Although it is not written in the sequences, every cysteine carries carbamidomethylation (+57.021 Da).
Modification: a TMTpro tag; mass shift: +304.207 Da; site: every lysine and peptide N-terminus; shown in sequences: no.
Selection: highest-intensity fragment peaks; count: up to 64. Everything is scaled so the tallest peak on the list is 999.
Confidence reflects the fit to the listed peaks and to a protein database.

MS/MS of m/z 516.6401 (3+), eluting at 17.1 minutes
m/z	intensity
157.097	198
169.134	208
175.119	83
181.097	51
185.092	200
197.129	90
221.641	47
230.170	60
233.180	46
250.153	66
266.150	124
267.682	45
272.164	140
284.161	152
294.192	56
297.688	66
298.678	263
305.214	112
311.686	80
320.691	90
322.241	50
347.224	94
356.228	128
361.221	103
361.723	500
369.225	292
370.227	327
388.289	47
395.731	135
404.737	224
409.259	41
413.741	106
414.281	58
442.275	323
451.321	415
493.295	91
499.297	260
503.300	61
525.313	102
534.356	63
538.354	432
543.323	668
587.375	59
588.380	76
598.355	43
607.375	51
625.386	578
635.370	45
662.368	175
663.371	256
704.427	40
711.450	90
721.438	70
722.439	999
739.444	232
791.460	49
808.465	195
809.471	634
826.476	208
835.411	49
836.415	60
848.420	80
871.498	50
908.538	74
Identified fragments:
m/z 451.32: y1 +K
m/z 538.35: y2 +S
m/z 625.39: y3 +S
m/z 722.44: y4 +P
m/z 361.72: y4^2
m/z 809.47: y5 +S
m/z 908.54: y6 +V
m/z 503.30: y7^2 +P
m/z 442.28: b1 +H
m/z 221.64: b1^2
m/z 543.32: b2 +T
m/z 272.16: b2^2
m/z 320.69: b3^2 +P
m/z 739.44: b4 +V
m/z 370.23: b4^2
m/z 826.48: b5 +S
m/z 413.74: b5^2
m/z 607.38: y3-H2O
m/z 704.43: y4-H2O
m/z 791.46: y5-H2O
m/z 525.31: b2-H2O
m/z 311.69: b3-H2O^2
m/z 721.44: b4-H2O
m/z 361.22: b4-H2O^2
m/z 808.47: b5-H2O
m/z 404.74: b5-H2O^2
m/z 414.28: a1
m/z 711.45: a4
m/z 157.10: int SP-CO
m/z 169.13: int PV-CO
m/z 185.09: int SP
m/z 197.13: int PV
m/z 266.15: int PVS-H2O
m/z 284.16: int PVS
m/z 305.21: whole tag
Proposed sequence: HTPVSPSSK (confidence 0.99)
Theoretical neutral mass: 1546.8964 Da | Mass error: +1.3 ppm | Matched intensity: 74% | Cleavages seen: 8 of 8 | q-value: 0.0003 | Protein: Ankyrin-2 (Ank2, Q8C8R3) | Location: 1803-1811 | Species: Mus musculus | Neutral mass: 1546.898 Da | Order taken from the database: none

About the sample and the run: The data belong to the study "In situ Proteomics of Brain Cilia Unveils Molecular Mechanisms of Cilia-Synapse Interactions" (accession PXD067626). The sample was obtained from Mus musculus. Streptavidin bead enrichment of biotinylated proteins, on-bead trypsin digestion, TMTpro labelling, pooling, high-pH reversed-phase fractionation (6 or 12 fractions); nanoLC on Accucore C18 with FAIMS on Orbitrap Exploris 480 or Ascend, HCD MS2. The protease here was trypsin. Fragmentation by HCD.